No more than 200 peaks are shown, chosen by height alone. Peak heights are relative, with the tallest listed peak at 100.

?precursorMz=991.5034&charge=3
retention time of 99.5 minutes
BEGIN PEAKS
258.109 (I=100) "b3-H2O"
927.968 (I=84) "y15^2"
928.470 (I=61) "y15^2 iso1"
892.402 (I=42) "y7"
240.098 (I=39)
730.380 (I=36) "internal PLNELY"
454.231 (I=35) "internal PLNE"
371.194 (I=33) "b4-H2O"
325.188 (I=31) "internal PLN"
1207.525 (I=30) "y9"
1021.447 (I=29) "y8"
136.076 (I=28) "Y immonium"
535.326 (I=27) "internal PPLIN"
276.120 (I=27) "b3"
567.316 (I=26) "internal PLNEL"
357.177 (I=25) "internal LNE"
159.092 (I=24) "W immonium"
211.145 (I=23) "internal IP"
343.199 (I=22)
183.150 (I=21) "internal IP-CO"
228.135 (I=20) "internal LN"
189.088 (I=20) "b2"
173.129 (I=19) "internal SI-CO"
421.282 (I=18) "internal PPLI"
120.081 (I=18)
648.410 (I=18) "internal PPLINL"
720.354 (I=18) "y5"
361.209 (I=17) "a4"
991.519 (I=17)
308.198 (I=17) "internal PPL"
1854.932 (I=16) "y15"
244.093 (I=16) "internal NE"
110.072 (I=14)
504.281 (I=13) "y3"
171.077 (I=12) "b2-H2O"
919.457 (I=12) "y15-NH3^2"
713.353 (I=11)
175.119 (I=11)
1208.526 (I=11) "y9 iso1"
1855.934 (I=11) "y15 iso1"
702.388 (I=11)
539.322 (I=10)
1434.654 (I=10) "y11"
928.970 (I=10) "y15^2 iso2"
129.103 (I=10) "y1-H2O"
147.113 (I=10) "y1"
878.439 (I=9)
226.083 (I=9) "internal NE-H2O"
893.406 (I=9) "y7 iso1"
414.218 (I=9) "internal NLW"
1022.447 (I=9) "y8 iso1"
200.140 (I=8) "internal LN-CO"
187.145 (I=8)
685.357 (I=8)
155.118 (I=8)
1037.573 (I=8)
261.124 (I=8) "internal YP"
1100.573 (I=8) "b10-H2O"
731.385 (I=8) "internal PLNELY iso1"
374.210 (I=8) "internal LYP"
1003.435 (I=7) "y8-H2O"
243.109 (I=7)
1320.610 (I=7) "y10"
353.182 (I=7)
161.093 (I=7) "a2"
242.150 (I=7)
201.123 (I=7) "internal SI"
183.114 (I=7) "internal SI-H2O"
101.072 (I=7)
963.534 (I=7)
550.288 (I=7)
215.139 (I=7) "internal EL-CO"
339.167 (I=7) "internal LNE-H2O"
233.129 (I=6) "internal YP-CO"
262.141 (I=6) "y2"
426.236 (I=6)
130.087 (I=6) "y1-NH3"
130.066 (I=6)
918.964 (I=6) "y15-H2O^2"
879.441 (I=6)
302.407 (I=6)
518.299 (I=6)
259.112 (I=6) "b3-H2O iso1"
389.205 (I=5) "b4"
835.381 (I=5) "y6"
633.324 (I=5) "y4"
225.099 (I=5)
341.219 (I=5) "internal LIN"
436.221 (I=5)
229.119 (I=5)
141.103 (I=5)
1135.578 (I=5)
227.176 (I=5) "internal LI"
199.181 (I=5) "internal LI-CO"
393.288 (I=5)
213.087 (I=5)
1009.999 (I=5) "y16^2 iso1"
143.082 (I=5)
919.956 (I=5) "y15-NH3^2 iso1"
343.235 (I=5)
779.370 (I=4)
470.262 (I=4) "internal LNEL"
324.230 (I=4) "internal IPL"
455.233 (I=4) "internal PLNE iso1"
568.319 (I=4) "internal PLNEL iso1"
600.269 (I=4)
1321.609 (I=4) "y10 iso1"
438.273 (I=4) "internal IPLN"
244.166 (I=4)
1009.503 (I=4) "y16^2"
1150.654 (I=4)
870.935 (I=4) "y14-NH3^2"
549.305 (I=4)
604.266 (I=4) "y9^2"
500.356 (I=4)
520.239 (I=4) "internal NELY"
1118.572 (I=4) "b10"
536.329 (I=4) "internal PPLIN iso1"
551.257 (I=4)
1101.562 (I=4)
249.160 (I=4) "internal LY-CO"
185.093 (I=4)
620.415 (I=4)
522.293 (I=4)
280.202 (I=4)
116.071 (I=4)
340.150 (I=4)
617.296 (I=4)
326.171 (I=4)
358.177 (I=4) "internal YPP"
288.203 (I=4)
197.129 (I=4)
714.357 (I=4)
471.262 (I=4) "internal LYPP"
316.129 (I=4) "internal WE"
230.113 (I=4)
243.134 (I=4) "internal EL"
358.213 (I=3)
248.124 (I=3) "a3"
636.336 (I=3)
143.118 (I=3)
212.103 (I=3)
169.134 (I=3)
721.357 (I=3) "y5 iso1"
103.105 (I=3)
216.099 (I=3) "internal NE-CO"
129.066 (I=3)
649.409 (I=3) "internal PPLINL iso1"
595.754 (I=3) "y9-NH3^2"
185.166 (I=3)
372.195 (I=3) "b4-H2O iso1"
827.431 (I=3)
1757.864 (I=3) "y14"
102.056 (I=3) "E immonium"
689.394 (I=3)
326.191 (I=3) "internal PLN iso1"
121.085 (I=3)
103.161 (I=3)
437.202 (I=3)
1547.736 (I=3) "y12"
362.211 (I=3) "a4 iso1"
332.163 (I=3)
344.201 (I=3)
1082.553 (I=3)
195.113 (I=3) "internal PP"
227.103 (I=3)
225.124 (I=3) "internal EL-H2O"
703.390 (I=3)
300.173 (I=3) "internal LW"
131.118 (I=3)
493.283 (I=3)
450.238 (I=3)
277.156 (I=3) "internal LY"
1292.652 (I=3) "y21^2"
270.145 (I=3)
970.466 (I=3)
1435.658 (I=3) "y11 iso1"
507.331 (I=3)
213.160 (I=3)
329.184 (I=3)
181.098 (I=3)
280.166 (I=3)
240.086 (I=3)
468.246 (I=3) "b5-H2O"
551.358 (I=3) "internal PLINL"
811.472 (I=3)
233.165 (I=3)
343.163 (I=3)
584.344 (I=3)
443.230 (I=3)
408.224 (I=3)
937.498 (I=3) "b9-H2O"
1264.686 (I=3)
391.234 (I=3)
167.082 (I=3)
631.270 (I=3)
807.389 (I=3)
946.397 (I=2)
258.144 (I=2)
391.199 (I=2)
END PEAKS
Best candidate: TSSIPLNELYPPLINLWEGDSEK(gg)DK
Confidence in the match: almost certain, 99%
Mods: a diglycine remnant of ubiquitin on K23 | Chemical formula: C133H206N32O45 | Monoisotopic mass: 2971.4815 Da | Precursor mass error: +2.3 ppm | Share of listed intensity explained: 72% | Bond coverage: 18 of 24 | Taxon: Homo sapiens | Neutral mass: 2971.488 Da

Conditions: Material from Homo sapiens was analysed. The sample: strain: U2OS; material: cells; treatment: MG132 (proteasome inhibitor); dose: 10 µM; time: 4 h; medium: DMEM with 10% fetal bovine serum; extract: diGly (K-ε-GG) antibody enrichment; fraction: pool P2. The digest was prepared with trypsin. Setup: Q Exactive, HCD.